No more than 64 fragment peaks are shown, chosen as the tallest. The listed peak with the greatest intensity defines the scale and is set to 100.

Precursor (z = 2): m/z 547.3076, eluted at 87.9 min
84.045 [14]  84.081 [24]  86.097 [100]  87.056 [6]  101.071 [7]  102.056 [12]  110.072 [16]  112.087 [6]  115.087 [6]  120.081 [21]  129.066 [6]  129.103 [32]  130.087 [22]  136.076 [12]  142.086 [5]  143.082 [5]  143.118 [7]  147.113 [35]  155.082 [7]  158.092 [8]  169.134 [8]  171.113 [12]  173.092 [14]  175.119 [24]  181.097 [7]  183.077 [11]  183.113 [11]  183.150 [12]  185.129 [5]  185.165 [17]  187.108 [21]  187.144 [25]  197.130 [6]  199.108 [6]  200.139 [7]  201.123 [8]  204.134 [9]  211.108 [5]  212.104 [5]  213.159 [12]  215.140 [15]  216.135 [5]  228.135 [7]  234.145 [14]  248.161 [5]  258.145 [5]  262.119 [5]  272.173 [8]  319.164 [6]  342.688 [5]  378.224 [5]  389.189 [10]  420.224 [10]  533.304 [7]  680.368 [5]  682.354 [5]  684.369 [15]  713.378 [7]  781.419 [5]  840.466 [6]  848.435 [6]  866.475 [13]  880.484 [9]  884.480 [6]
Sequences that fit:
1. LNK[+58.0055]FIWSK (likely, 75%)
Neutral mass: 1092.601 Da
Interpreted peaks:
imm(K-NH3): 84.081
imm(L/I): 86.097
imm(N): 87.056
imm(F): 120.081
y1-H2O: 129.103
y1-NH3: 130.087
y1: 147.113
a2: 200.139
b2-NH3: 211.108
y2-H2O: 216.135
b2: 228.135
y2: 234.145
y3: 420.224
y4: 533.304
y5: 680.368
y6: 866.475

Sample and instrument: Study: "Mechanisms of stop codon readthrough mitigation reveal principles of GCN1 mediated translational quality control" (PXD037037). Species in the dataset: Caenorhabditis elegans and Homo sapiens. Enzyme used for proteolysis: trypsin. The instrument in this experiment was Q Exactive HF; ions were fragmented by HCD.